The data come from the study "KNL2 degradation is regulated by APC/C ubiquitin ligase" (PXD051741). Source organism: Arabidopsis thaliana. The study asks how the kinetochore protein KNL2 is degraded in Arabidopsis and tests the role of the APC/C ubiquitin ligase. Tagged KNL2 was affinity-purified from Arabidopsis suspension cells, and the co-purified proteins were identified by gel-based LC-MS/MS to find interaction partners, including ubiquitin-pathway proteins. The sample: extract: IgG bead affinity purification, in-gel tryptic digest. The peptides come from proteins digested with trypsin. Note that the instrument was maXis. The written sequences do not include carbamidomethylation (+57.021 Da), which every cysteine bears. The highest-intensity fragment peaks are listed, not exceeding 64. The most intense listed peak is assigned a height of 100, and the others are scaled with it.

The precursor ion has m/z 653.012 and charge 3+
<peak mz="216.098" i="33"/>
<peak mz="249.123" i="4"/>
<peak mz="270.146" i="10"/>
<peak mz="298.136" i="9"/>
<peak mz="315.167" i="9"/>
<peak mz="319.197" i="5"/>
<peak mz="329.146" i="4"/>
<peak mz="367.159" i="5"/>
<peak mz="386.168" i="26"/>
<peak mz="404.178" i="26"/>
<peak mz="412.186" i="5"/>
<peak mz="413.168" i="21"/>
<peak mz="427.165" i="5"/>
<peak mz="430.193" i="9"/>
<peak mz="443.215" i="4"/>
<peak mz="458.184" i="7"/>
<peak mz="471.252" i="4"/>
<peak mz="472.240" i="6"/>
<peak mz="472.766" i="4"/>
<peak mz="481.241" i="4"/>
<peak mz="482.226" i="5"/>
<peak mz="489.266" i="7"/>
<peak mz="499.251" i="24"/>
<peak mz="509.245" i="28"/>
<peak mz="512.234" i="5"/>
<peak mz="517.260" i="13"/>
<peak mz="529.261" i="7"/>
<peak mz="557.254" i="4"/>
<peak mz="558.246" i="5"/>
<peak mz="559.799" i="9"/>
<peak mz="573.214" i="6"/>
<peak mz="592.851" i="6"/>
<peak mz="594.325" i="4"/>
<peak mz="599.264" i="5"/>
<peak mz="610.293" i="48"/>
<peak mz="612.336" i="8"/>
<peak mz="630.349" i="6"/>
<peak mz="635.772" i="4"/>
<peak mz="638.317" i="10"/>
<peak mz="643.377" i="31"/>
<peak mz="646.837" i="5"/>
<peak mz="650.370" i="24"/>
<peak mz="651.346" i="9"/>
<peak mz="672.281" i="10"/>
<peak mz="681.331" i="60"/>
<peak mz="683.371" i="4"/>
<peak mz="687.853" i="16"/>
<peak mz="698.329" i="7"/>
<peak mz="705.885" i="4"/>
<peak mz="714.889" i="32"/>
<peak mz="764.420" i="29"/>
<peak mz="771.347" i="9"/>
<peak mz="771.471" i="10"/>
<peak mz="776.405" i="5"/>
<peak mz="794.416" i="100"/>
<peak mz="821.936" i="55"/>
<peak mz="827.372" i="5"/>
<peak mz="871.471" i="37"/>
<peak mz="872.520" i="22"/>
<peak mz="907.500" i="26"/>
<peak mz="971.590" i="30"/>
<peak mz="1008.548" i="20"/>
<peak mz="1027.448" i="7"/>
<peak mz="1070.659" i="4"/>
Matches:
- TNVDVEDNVVTKPQVTAK - 0.99
Formula: C83H141N23O31 | Bond coverage: 12 of 17 | Neutral mass: 1956.014 Da
Identified fragments:
<peak mz="216.098" i="33"/> b2
<peak mz="249.123" i="4"/> unassigned
<peak mz="270.146" i="10"/> unassigned
<peak mz="298.136" i="9"/> unassigned
<peak mz="315.167" i="9"/> b3
<peak mz="319.197" i="5"/> y3
<peak mz="329.146" i="4"/> NVD internal
<peak mz="367.159" i="5"/> unassigned
<peak mz="386.168" i="26"/> unassigned
<peak mz="404.178" i="26"/> unassigned
<peak mz="412.186" i="5"/> b4-H2O
<peak mz="413.168" i="21"/> b4-NH3
<peak mz="427.165" i="5"/> unassigned
<peak mz="430.193" i="9"/> b4
<peak mz="443.215" i="4"/> VDVE internal
<peak mz="458.184" i="7"/> unassigned
<peak mz="471.252" i="4"/> unassigned
<peak mz="472.240" i="6"/> unassigned
<peak mz="472.766" i="4"/> unassigned
<peak mz="481.241" i="4"/> unassigned
<peak mz="482.226" i="5"/> unassigned
<peak mz="489.266" i="7"/> unassigned
<peak mz="499.251" i="24"/> unassigned
<peak mz="509.245" i="28"/> unassigned
<peak mz="512.234" i="5"/> b5-NH3
<peak mz="517.260" i="13"/> unassigned
<peak mz="529.261" i="7"/> b5
<peak mz="557.254" i="4"/> unassigned
<peak mz="558.246" i="5"/> unassigned
<peak mz="559.799" i="9"/> unassigned
<peak mz="573.214" i="6"/> unassigned
<peak mz="592.851" i="6"/> y11²⁺
<peak mz="594.325" i="4"/> unassigned
<peak mz="599.264" i="5"/> unassigned
<peak mz="610.293" i="48"/> unassigned
<peak mz="612.336" i="8"/> unassigned
<peak mz="630.349" i="6"/> unassigned
<peak mz="635.772" i="4"/> unassigned
<peak mz="638.317" i="10"/> unassigned
<peak mz="643.377" i="31"/> y6
<peak mz="646.837" i="5"/> unassigned
<peak mz="650.370" i="24"/> y12²⁺
<peak mz="651.346" i="9"/> unassigned
<peak mz="672.281" i="10"/> unassigned
<peak mz="681.331" i="60"/> unassigned
<peak mz="683.371" i="4"/> unassigned
<peak mz="687.853" i="16"/> unassigned
<peak mz="698.329" i="7"/> unassigned
<peak mz="705.885" i="4"/> y13-H2O²⁺
<peak mz="714.889" i="32"/> y13²⁺
<peak mz="764.420" i="29"/> y14²⁺
<peak mz="771.347" i="9"/> unassigned
<peak mz="771.471" i="10"/> y7
<peak mz="776.405" i="5"/> unassigned
<peak mz="794.416" i="100"/> unassigned
<peak mz="821.936" i="55"/> y15²⁺
<peak mz="827.372" i="5"/> unassigned
<peak mz="871.471" i="37"/> y16²⁺
<peak mz="872.520" i="22"/> y8
<peak mz="907.500" i="26"/> unassigned
<peak mz="971.590" i="30"/> y9
<peak mz="1008.548" i="20"/> unassigned
<peak mz="1027.448" i="7"/> unassigned
<peak mz="1070.659" i="4"/> y10